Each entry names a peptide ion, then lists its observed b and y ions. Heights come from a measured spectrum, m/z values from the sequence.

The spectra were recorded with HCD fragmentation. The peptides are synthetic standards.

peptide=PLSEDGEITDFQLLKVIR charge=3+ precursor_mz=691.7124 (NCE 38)
175.119;526 "y_1"
211.144;624 "b_2"
288.203;297 "y_2"
298.176;267 "b_3"
314.729;54 "y_5++"
387.271;508 "y_3"
427.219;133 "b_4"
435.300;43 "y_7++"
508.834;181 "y_8++"
515.366;734 "y_4"
542.246;208 "b_5"
566.348;76 "y_9++"
599.267;33 "b_6"
616.872;232 "y_10++"
628.450;835 "y_5"
673.414;171 "y_11++"
728.310;439 "b_7"
737.935;44 "y_12++"
741.535;865 "y_6"
766.446;67 "y_13++"
823.959;97 "y_14++"
841.394;122 "b_8"
869.593;591 "y_7"
888.481;50 "y_15++"
931.997;82 "y_16++"
942.441;47 "b_9"
988.539;65 "y_17++"
1016.661;599 "y_8"
1057.468;177 "b_10"
1131.688;516 "y_9"
1232.736;1000 "y_10"
1345.820;305 "y_11"
1531.884;66 "y_13"
1646.911;34 "y_14"

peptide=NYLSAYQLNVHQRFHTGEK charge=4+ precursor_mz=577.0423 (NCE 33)
147.113;338 "y_1"
278.114;342 "b_2"
333.177;155 "y_3"
391.198;210 "b_3"
434.225;156 "y_4"
478.230;84 "b_4"
501.759;73 "y_8++"
549.267;68 "b_5"
570.289;231 "y_9++"
571.283;197 "y_5"
586.301;178 "y_14+++"
609.980;84 "y_15+++"
619.823;139 "y_10++"
638.990;59 "y_16+++"
652.325;62 "b_11++"
676.845;516 "y_11++"
677.338;362 "b_17+++"
716.354;67 "b_12++"
718.352;52 "y_6"
733.387;1000 "y_12++"
797.416;714 "y_13++"
874.453;65 "y_7"
878.948;649 "y_14++"
914.466;293 "y_15++"
957.982;403 "y_16++"
1002.512;82 "y_8"
1139.570;96 "y_9"

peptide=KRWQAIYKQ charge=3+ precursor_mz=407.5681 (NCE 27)
147.076;1000 "y_1"
219.621;15 "y_3++"
236.145;90 "b_3++"
275.171;359 "y_2"
276.163;80 "y_4++"
285.203;54 "b_2"
300.174;42 "b_4++"
311.682;17 "y_5++"
335.693;149 "b_5++"
392.235;220 "b_6++"
438.235;770 "y_3"
468.751;31 "y_7++"
471.283;66 "b_3"
473.767;172 "b_7++"
537.814;243 "b_8++"
551.319;317 "y_4"
599.341;85 "b_4"
622.356;270 "y_5"
670.378;203 "b_5"
750.414;43 "y_6"
783.462;338 "b_6"
946.526;386 "b_7"

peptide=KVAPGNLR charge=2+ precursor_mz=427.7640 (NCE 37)
175.119;804 "y_1"
228.171;50 "b_2"
278.664;84 "y_5++"
288.203;523 "y_2"
459.267;79 "y_4"
556.320;758 "y_5"
627.357;1000 "y_6"
726.426;481 "y_7"

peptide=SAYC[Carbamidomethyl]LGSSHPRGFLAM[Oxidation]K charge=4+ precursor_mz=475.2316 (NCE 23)
147.113;19 "y_1"
159.076;251 "b_2"
322.140;37 "b_3"
416.217;14 "y_11+++"
435.224;90 "y_12+++"
468.260;89 "y_8++"
472.919;171 "y_13+++"
482.170;25 "b_4"
526.262;418 "y_14+++"
536.790;36 "y_9++"
580.306;41 "y_10++"
580.617;1000 "y_15+++"
604.296;75 "y_16+++"
623.822;59 "y_11++"
652.332;546 "y_12++"
708.874;528 "y_13++"
788.890;125 "y_14++"
935.513;6 "y_8"

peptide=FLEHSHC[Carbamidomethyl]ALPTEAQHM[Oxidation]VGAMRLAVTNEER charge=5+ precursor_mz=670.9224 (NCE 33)
175.119;370 "y_1"
261.160;257 "b_2"
304.162;432 "y_2"
328.145;163 "b_8+++"
376.180;111 "b_6++"
433.204;33 "y_3"
456.195;746 "b_7++"
491.714;1000 "b_8++"
541.252;54 "b_14+++"
544.296;50 "y_9++"
547.247;36 "y_4"
548.256;286 "b_9++"
577.287;221 "y_15+++"
609.817;39 "y_10++"
614.293;152 "b_5"
643.652;74 "y_17+++"
647.306;36 "b_11++"
648.295;95 "y_5"
686.667;71 "y_18+++"
711.827;47 "b_12++"
720.349;233 "y_19+++"
723.380;105 "y_13++"
747.363;196 "y_6"
751.352;176 "b_6"
752.700;624 "y_20+++"
790.395;76 "y_21+++"
796.898;335 "y_14++"
811.375;60 "b_14++"
818.400;128 "y_7"
865.427;227 "y_15++"
911.383;56 "b_7"
929.457;178 "y_16++"
964.975;102 "y_17++"
982.420;150 "b_8"
1029.496;90 "y_18++"
1095.504;158 "b_9"
1128.547;95 "y_20++"

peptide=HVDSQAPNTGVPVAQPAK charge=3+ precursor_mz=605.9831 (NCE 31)
147.113;42 "y_1"
218.150;10 "y_2"
237.135;65 "b_2"
284.130;19 "b_5++"
315.203;270 "y_3"
319.648;14 "b_6++"
352.162;65 "b_3"
355.713;414 "y_7++"
368.175;17 "b_7++"
405.248;8 "y_8++"
425.196;13 "b_8++"
439.194;17 "b_4"
443.261;25 "y_4"
475.720;80 "b_9++"
504.231;47 "b_10++"
514.298;146 "y_5"
567.252;96 "b_5"
589.830;15 "y_12++"
613.367;70 "y_6"
638.289;569 "b_6"
710.420;1000 "y_7"
809.488;24 "y_8"
849.385;70 "b_8"
866.509;65 "y_9"
950.433;32 "b_9"
967.557;33 "y_10"
1007.454;258 "b_10"
1081.600;18 "y_11"
1106.522;126 "b_11"

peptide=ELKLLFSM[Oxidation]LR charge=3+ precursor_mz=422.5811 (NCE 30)
175.119;161 "y_1"
261.639;67 "y_4++"
288.203;256 "y_2"
335.173;78 "y_5++"
435.238;279 "y_3"
484.313;83 "b_4"
512.305;47 "y_8++"
522.270;1000 "y_4"
597.397;66 "b_5"
669.339;335 "y_5"
744.465;11 "b_6"
782.423;33 "y_6"
831.497;18 "b_7"
895.507;35 "y_7"

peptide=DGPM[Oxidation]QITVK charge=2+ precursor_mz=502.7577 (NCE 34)
147.113;490 "y_1"
173.056;49 "b_2"
246.181;171 "y_2"
270.108;23 "b_3"
347.229;305 "y_3"
368.207;13 "y_6++"
416.733;1000 "y_7++"
417.144;21 "b_4"
445.244;323 "y_8++"
460.313;139 "y_4"
545.202;37 "b_5"
588.372;224 "y_5"
658.286;19 "b_6"
735.407;176 "y_6"
759.334;20 "b_7"
832.460;84 "y_7"
858.403;7 "b_8"
889.481;69 "y_8"